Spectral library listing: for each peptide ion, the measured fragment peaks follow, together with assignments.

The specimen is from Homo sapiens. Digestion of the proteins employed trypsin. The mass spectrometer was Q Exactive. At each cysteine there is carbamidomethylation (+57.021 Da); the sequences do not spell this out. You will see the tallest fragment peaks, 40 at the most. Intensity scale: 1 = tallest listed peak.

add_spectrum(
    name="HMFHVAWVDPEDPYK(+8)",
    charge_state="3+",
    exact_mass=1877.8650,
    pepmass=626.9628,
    peak_mz=np.array([130.065, 136.076, 137.116, 159.092, 178.053, 185.127, 186.124, 199.181, 210.025, 211.010, 213.087, 215.139, 227.176, 233.129, 243.133, 256.164, 261.124, 263.123, 269.105, 277.120, 318.190, 326.654, 342.128, 362.173, 398.165, 415.242, 416.172, 444.170, 530.269, 553.235, 612.375, 613.370, 719.333, 719.719, 723.341, 756.363, 764.750, 812.487, 913.540, 1026.628]),
    relInt=np.array([0.179, 0.405, 0.373, 0.748, 0.927, 0.290, 0.236, 0.363, 0.236, 0.166, 0.218, 0.288, 0.530, 0.392, 0.182, 0.243, 0.189, 0.274, 0.238, 0.398, 0.261, 0.271, 0.531, 0.298, 0.252, 1.000, 0.205, 0.193, 0.164, 0.456, 0.992, 0.225, 0.161, 0.339, 0.228, 0.731, 0.184, 0.233, 0.372, 0.166]),
    ann=["", "imm Y", "y1-H2O", "imm W", "", "", "", "", "", "", "int DP", "", "", "int PY-CO", "", "", "int PY", "", "b2", "b4++", "y2", "b5++", "int DPE", "b6++", "b3-H2O", "y3", "b3", "", "y4", "b4", "", "", "", "", "b6", "y6", "", "", "", ""]
)
Reliability: 99%

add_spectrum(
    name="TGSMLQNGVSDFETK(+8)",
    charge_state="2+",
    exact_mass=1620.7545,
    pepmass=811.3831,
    peak_mz=np.array([115.021, 120.081, 129.102, 136.076, 147.113, 159.076, 160.044, 175.119, 176.020, 178.054, 210.026, 213.088, 226.120, 226.155, 228.098, 244.167, 246.109, 256.175, 258.087, 301.149, 331.145, 342.133, 359.140, 443.174, 485.201, 532.290, 647.312, 734.347, 735.362, 773.332, 832.418, 890.441, 933.468, 1004.484, 1102.599, 1115.500, 1116.518, 1135.550, 1245.635, 1638.757]),
    relInt=np.array([0.218, 0.285, 0.361, 0.643, 0.362, 0.237, 0.188, 0.143, 0.162, 0.745, 0.860, 0.192, 0.302, 0.340, 0.486, 1.000, 0.770, 0.273, 0.154, 0.148, 0.143, 0.236, 0.263, 0.165, 0.186, 0.339, 0.214, 0.576, 0.197, 0.198, 0.318, 0.305, 0.352, 0.499, 0.212, 0.292, 0.352, 0.203, 0.275, 0.301]),
    ann=["", "imm F", "", "", "", "b2", "", "", "", "", "", "", "", "", "b3-H2O", "", "b3", "y2", "", "", "", "", "b4-H2O", "", "", "y4", "y5", "y6", "", "", "", "y8", "", "y9", "", "y10-NH3", "", "", "y11", ""]
)
Reliability: 99%

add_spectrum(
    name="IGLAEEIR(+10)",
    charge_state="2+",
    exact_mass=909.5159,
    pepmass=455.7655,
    peak_mz=np.array([69.070, 70.065, 72.081, 84.044, 84.081, 86.096, 87.094, 88.039, 102.055, 110.071, 115.087, 129.102, 130.087, 143.118, 147.113, 157.134, 159.077, 167.093, 171.113, 185.128, 193.098, 201.087, 208.145, 226.119, 228.134, 260.197, 280.177, 284.197, 298.212, 308.171, 340.161, 356.723, 379.247, 407.239, 427.255, 522.269, 556.294, 627.335, 740.414, 797.441]),
    relInt=np.array([0.039, 0.146, 0.038, 0.082, 0.041, 1.000, 0.013, 0.022, 0.086, 0.018, 0.017, 0.026, 0.052, 0.062, 0.048, 0.023, 0.013, 0.016, 0.103, 0.072, 0.018, 0.017, 0.033, 0.021, 0.015, 0.017, 0.056, 0.015, 0.077, 0.035, 0.024, 0.013, 0.017, 0.026, 0.023, 0.048, 0.048, 0.096, 0.022, 0.076]),
    ann=["", "", "", "imm E-H2O", "", "imm L/I", "", "", "imm E", "", "", "", "", "a2", "", "", "", "", "b2", "y1", "", "int AE", "", "", "", "", "", "b3", "y2", "", "", "", "", "", "y3", "", "y4", "y5", "y6", "y7"]
)
Reliability: 99%

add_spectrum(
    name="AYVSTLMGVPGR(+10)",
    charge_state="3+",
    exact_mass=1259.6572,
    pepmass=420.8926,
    peak_mz=np.array([90.095, 92.017, 102.055, 104.053, 120.081, 120.095, 129.103, 131.118, 134.993, 136.076, 142.032, 155.082, 157.134, 167.082, 167.104, 170.105, 173.106, 176.071, 177.004, 185.128, 207.113, 210.026, 224.126, 225.124, 233.043, 235.107, 238.565, 242.149, 252.134, 269.944, 276.173, 284.161, 321.178, 338.200, 339.202, 348.192, 351.608, 352.106, 495.292, 626.333]),
    relInt=np.array([0.093, 0.066, 0.062, 0.613, 0.143, 0.087, 0.128, 0.137, 0.069, 0.653, 0.147, 0.091, 0.055, 0.103, 0.137, 0.416, 0.078, 0.063, 0.061, 0.611, 0.354, 0.078, 0.066, 0.062, 0.091, 0.301, 0.056, 0.325, 0.084, 0.056, 0.055, 0.073, 0.309, 0.077, 1.000, 0.059, 0.057, 0.060, 0.563, 0.180]),
    ann=["", "", "", "imm M", "", "", "", "", "", "imm Y", "", "int PG", "", "", "", "y3++", "", "", "", "y1", "a2", "", "", "y2-NH3", "", "b2", "", "y2", "", "", "", "", "", "", "y3", "", "", "", "y5", "y6"]
)
Reliability: 99%